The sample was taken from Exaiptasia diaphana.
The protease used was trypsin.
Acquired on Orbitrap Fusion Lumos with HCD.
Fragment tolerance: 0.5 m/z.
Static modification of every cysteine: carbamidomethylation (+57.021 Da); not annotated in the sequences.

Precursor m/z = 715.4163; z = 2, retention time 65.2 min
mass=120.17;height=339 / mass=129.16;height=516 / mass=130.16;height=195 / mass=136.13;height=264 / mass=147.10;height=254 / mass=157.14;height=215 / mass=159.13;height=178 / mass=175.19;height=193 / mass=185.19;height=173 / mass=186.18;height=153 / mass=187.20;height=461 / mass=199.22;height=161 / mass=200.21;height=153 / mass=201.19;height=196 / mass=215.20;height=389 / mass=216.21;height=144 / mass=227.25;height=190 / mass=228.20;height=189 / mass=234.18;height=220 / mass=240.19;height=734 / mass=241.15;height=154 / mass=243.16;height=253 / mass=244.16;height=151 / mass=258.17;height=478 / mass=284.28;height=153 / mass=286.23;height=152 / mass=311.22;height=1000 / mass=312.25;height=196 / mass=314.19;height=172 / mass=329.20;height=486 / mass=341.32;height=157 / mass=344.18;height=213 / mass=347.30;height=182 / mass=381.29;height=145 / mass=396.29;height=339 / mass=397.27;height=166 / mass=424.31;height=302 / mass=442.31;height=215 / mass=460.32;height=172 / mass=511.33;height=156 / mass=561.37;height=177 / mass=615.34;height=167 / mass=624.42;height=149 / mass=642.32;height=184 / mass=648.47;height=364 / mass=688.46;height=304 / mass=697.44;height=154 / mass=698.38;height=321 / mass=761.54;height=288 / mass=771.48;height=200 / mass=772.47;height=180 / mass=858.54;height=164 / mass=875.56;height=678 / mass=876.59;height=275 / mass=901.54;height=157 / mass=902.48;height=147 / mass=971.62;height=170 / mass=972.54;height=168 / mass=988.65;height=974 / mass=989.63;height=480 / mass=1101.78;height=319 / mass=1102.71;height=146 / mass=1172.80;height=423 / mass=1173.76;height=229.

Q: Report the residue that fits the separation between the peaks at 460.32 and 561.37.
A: The gap is 101.05, which matches threonine (T), residue mass 101.05.

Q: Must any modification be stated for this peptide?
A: The answer is no.

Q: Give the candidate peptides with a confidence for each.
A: EQAILNLSTLLSK 0.99

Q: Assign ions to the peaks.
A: y_1 at 147.10, y_2 at 234.18, y_3 at 347.30, y_4 at 460.32, y_5 at 561.37, y_6 at 648.47, y_7 at 761.54, y_7^2+ at 381.29, y_8 at 875.56, y_9 at 988.65, y_10 at 1101.78, y_11 at 1172.80, b_2 at 258.17, b_3 at 329.20, b_4 at 442.31, y_1-H2O at 129.16, y_8-NH3 at 858.54, y_9-NH3 at 971.62, b_2-H2O at 240.19, b_3-H2O at 311.22, b_4-H2O at 424.31, y_8 M+1 at 876.59, y_9 M+1 at 989.63, y_10 M+1 at 1102.71, y_11 M+1 at 1173.76

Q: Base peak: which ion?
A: Peak m/z 311.22 -> b_3-H2O: the first 3 residues (EQA), charge 1+ after loss of water.

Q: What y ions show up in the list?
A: y1, y2, y3, y4, y5, y6, y7, y8, y9, y10 and y11.